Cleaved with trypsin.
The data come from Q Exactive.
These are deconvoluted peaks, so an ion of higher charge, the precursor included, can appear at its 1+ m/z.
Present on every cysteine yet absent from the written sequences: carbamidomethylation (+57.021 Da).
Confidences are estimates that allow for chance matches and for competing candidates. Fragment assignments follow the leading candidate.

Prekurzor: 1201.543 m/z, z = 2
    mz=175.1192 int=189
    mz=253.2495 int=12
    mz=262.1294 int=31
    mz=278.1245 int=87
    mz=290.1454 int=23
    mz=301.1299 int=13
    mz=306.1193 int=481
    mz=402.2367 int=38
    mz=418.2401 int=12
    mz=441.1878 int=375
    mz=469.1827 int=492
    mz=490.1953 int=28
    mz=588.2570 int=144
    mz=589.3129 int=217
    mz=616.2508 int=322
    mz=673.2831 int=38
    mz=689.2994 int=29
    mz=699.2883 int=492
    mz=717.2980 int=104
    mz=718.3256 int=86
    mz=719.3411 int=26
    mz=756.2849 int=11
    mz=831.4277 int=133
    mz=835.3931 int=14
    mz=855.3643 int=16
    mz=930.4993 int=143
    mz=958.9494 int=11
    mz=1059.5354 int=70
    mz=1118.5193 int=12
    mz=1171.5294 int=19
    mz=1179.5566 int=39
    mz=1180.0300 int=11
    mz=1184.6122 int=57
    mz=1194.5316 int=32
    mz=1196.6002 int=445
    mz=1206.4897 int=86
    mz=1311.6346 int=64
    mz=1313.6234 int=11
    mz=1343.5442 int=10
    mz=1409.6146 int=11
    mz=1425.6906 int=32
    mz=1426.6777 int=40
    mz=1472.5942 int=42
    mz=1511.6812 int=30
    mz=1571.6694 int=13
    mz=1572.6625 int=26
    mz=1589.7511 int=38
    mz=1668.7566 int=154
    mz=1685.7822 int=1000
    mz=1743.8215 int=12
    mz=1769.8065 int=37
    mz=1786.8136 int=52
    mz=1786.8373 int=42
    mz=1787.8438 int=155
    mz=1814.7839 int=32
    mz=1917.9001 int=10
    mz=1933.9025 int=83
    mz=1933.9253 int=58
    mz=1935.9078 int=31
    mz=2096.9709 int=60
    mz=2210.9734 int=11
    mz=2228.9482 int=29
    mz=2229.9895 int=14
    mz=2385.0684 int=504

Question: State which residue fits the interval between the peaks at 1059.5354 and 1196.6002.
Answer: Observed 137.0648, residue mass 137.0589, matched to histidine (H).

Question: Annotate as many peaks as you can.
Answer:
175.1192 y1
278.1245 a3
290.1454 y2
301.1299 internal HY
306.1193 b3
418.2401 y3
441.1878 a4
469.1827 b4
490.1953 internal PYND
588.2570 a5
589.3129 y5
616.2508 b5
689.2994 a6
699.2883 b6-H2O
717.2980 b6
831.4277 y7
930.4993 y8
958.9494 y16-NH3 2+
1059.5354 y9
1196.6002 y10
1206.4897 b10
1311.6346 y11
1343.5442 b11
1472.5942 b12
1571.6694 b13
1668.7566 y14-NH3
1685.7822 y14
1769.8065 y15-NH3
1786.8373 y15
1933.9025 y16
2096.9709 y17

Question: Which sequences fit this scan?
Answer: [Gln->pyro-Glu]-QGHYFTPYNDHEVLEGNKDR
Chance of being right: 0.99

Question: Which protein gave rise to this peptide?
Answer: Uncharacterized protein (NEMVEDRAFT_v1g247592, A7SV43), residues 744 to 763.